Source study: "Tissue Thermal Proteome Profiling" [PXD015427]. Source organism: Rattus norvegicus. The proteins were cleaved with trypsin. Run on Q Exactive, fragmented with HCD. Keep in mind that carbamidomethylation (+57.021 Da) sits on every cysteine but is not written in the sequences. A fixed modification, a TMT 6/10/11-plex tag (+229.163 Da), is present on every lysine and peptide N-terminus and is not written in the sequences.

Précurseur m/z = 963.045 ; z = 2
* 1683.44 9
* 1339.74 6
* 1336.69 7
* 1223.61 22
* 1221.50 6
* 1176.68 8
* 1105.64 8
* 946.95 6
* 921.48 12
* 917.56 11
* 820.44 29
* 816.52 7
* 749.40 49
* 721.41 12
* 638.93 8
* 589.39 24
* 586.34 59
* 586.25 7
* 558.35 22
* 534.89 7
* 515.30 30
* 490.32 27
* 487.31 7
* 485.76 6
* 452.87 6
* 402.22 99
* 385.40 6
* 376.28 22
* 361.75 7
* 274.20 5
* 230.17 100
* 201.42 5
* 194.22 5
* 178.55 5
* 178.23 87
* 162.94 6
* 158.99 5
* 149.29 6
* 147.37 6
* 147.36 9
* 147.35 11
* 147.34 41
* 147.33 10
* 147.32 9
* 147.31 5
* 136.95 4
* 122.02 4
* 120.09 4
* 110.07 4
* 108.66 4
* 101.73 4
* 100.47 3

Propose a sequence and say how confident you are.
GN[Deamidated]LAYATSTGGIVNK
Posterior probability: 0.98
Competing matches: nothing close

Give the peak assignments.
376.28 y1, 490.32 y2, 589.39 y3, 816.52 y6, 917.56 y7, 1105.64 y9, 1176.68 y10, 1339.74 y11, 402.22 b2, 515.30 b3, 586.34 b4, 749.40 b5, 820.44 b6, 921.48 b7, 1223.61 b11, 1336.69 b12, 487.31 a3, 558.35 a4, 721.41 a5, 230.17 whole tag

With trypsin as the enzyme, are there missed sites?
Missed sites: 0.

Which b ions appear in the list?
b2, b3, b4, b5, b6, b7, b11 and b12.

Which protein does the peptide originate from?
Isoaspartyl peptidase/L-asparaginase (Asrgl1, Q8VI04), residues 201 to 215.

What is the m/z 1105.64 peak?
At m/z 1105.64 the ion is y9, which denotes the last 9 residues (TSTGGIVNK), charge 1+.